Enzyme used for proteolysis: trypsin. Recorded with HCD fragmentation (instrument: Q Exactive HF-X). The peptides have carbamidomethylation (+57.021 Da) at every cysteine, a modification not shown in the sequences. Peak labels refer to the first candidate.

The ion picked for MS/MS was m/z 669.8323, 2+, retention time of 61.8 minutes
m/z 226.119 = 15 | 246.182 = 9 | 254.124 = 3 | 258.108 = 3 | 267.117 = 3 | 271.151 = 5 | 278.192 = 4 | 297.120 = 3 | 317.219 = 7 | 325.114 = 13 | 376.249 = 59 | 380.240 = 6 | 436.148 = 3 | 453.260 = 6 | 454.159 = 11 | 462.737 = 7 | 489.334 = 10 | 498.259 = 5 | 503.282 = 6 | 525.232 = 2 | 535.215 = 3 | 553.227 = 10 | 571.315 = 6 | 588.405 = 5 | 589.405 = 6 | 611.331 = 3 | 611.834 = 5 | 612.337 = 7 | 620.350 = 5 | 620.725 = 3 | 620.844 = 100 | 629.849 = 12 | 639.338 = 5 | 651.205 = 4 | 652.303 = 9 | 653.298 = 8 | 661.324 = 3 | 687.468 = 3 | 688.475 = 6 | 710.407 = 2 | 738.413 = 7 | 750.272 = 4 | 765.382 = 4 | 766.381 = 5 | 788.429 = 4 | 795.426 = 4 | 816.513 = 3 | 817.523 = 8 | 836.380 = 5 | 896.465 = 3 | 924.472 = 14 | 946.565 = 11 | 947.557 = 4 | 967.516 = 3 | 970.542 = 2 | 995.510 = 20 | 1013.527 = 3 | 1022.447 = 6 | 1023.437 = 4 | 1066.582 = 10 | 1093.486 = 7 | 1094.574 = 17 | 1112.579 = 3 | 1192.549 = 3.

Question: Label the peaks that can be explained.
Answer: 246.18 -> y2, 254.12 -> b2-17, 258.11 -> int(GEA), 271.15 -> b2, 317.22 -> y3, 453.26 -> b4-98, 462.74 -> b8-98^2, 498.26 -> b9-98^2, 503.28 -> y5, 620.84 -> parent-98^2, 639.34 -> b5-98, 661.32 -> parent-17^2, 738.41 -> b6-98, 788.43 -> y7, 795.43 -> b7-98, 836.38 -> b6, 924.47 -> b8-98, 970.54 -> y9-98, 995.51 -> b9-98, 1022.45 -> b8, 1093.49 -> b9, 1094.57 -> b10-98, 1192.55 -> b10

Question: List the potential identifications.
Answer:
* NRIS(+79.97)WVGEAVK - very high, 99%

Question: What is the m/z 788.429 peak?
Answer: m/z 788.429 corresponds to y7, i.e. the last 7 residues (WVGEAVK), charge 1+.

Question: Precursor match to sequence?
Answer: Theoretical m/z = 669.8319, thus error = +0.6 ppm.

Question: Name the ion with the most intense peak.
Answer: The peak at m/z 620.844 belongs to parent-98^2, i.e. the whole peptide after loss of phosphoric acid.